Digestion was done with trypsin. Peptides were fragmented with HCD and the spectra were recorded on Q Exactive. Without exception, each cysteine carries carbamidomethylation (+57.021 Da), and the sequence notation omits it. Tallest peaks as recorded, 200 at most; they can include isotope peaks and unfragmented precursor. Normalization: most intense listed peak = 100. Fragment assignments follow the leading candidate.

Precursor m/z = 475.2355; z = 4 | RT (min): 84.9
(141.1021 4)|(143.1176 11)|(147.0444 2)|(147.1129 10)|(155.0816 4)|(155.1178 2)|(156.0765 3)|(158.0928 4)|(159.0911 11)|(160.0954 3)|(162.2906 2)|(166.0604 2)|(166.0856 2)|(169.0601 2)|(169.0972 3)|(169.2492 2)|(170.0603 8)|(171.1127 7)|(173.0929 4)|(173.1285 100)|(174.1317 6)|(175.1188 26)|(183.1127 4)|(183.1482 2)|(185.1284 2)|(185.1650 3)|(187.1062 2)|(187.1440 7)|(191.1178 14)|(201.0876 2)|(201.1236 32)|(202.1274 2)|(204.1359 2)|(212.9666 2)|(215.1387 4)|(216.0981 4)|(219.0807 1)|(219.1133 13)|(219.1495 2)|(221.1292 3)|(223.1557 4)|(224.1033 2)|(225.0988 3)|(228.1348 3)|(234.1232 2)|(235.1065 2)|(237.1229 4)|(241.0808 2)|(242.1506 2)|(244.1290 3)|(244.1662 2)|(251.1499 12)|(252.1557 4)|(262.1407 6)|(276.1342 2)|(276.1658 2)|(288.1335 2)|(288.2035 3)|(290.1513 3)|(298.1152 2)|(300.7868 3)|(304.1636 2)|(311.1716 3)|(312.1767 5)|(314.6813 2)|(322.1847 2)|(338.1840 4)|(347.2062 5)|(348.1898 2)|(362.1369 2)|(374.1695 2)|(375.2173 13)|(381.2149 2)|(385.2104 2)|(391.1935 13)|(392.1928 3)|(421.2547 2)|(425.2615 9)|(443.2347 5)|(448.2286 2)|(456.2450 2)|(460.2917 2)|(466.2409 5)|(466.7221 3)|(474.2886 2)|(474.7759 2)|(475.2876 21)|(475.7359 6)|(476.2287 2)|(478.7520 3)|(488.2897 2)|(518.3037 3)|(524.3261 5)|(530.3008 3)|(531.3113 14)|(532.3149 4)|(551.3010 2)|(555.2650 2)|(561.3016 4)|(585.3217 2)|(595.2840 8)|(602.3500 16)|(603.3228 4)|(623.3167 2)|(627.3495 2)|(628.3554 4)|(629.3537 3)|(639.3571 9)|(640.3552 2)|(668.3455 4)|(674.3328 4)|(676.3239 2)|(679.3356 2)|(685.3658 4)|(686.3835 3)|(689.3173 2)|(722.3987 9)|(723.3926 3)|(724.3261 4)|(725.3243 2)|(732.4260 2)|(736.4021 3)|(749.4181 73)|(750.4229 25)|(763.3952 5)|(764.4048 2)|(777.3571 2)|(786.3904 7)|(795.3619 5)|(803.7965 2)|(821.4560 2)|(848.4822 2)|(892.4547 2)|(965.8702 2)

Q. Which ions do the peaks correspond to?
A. 158.0928 = y1-NH3 | 175.1188 = y1 | 223.1557 = a2 | 251.1499 = b2 | 252.1557 = b2 13C | 312.1767 = y2 | 338.1840 = b3 | 425.2615 = y3 | 443.2347 = y7²⁺ | 448.2286 = b4-H2O | 466.2409 = b4 | 478.7520 = y8²⁺ | 524.3261 = y4 | 595.2840 = b5 | 639.3571 = y5 | 640.3552 = y5 13C | 722.3987 = y6-CH4SO | 724.3261 = b6 | 725.3243 = b6 13C | 777.3571 = b7-H2O | 786.3904 = y6 | 795.3619 = b7

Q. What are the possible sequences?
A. IHSQEEAFAVM[Oxidation]DVLHR
Confidence: 0.99

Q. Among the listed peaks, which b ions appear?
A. b2, b3, b4, b5, b6 and b7.

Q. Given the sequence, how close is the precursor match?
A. Theoretical m/z = 475.2361, thus error = -1.2 ppm.

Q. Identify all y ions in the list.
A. y1, y2, y3, y4, y5, y6, y7 and y8.

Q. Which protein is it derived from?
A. Pyridoxal kinase (Pdxk, O35331), residues 162 to 177; the same sequence is also encoded elsewhere (other genes: 1).